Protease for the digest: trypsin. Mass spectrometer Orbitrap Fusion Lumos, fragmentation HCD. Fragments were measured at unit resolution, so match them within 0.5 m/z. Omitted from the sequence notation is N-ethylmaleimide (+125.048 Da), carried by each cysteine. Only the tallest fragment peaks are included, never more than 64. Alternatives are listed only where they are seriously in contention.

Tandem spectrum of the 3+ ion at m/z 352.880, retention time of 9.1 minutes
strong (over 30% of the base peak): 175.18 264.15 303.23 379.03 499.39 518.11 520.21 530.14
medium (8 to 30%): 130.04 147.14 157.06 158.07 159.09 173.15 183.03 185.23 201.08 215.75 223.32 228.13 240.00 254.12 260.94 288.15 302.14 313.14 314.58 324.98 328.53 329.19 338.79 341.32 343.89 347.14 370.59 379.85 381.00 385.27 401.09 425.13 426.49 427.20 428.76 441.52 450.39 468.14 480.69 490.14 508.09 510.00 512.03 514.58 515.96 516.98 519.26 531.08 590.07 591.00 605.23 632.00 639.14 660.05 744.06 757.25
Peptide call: RRVDELIR (prob. 99%)
Mods: none
Share of listed intensity explained: 28%
Cleavages seen: 5 of 7
Neutral mass: 1055.618 Da
Order taken from the database: V3-D4
Fragment annotation:
* 157.06 = y1-H2O or b2 2+
* 175.18 = y1
* 264.15 = b4 2+
* 288.15 = y2
* 313.14 = b2
* 328.53 = b5 2+
* 385.27 = b6 2+
* 401.09 = y3
* 530.14 = y4
* 531.08 = y4 iso1